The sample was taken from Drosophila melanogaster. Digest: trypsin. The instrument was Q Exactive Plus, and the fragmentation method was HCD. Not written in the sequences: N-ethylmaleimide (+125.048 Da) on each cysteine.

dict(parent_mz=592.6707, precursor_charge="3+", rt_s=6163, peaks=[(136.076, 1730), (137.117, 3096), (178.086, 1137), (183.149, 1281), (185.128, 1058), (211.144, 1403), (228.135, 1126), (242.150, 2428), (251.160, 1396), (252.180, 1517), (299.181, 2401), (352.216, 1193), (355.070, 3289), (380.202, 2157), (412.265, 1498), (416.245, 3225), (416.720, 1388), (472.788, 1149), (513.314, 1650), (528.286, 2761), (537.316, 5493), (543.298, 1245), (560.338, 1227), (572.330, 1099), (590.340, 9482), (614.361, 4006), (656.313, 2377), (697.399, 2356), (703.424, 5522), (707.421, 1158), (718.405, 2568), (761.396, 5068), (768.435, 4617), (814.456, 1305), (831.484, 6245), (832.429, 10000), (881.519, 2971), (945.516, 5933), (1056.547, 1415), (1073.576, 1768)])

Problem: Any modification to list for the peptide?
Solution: Yes. What should be reported: a heavy SILAC label on K2, oxidation on M10 and a heavy SILAC label on K16.

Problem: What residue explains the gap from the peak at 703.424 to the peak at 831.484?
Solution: Gap 128.060: glutamine (Q), residue mass 128.059.

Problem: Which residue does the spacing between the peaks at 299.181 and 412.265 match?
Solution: The difference is 113.084, which corresponds to leucine or isoleucine (L/I), residue mass 113.084.

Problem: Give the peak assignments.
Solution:
mz,ion
299.181,y3
412.265,y4
513.314,y5
614.361,y6
761.396,y7
832.429,y8
416.720,y8²⁺
945.516,y9
1073.576,y10
251.160,b2
380.202,b3
590.340,b5
703.424,b6
352.216,b6²⁺
831.484,b7
416.245,b7²⁺
472.788,b8²⁺
137.117,y1-H2O
697.399,y7-CH4SO
768.435,y8-CH4SO
881.519,y9-CH4SO
1056.547,y10-NH3
528.286,y10-H2O²⁺
572.330,b5-H2O
814.456,b7-NH3
183.149,internal PL-CO
185.128,internal IA
211.144,internal PL
242.150,internal IQ

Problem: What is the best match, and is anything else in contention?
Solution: NK(+8.01)EPLIQIAM(+15.99)TTLGSK(+8.01)
Confidence: 99%
Competing matches: -